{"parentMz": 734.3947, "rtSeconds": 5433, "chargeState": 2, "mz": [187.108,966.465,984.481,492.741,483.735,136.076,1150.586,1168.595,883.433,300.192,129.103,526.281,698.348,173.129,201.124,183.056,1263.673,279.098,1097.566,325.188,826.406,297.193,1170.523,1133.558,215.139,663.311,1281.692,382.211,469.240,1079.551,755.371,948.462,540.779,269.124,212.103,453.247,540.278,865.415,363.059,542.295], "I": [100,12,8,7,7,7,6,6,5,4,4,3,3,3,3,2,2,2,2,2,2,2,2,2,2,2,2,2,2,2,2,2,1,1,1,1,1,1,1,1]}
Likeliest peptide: GPGLGSTQGQTIALPA (confidence 99%)
PTMs: none; Chemical formula: C63H106N18O22; Share of listed intensity explained: 74%; Cleavages seen: 11 of 15; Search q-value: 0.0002; Taxon: Homo sapiens; Neutral mass: 1466.775 Da; Specificity: one end was not made by the enzyme
Interpreted peaks:
187.108,y2
212.103,b3
215.139,internal-TI
297.193,a4
300.192,y3
325.188,b4
382.211,b5
469.240,b6
698.348,b8
755.371,b9
865.415,b10-H2O
883.433,b10
966.465,b11-H2O
984.481,b11
1079.551,b12-H2O
1097.566,b12
1150.586,b13-H2O
1168.595,b13
1263.673,b14-H2O
1281.692,b14

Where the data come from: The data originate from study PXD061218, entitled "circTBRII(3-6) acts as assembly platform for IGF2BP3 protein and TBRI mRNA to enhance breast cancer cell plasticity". In terms of species, the sample is from Homo sapiens. Sample conditions: strain: MDA-MB-231; material: cell lysate; extract: RNA pull-down with biotinylated antisense probe, on-bead tryptic digest. Enzyme: trypsin. For these measurements the instrument was Orbitrap Exploris 480 and fragmentation was done by HCD.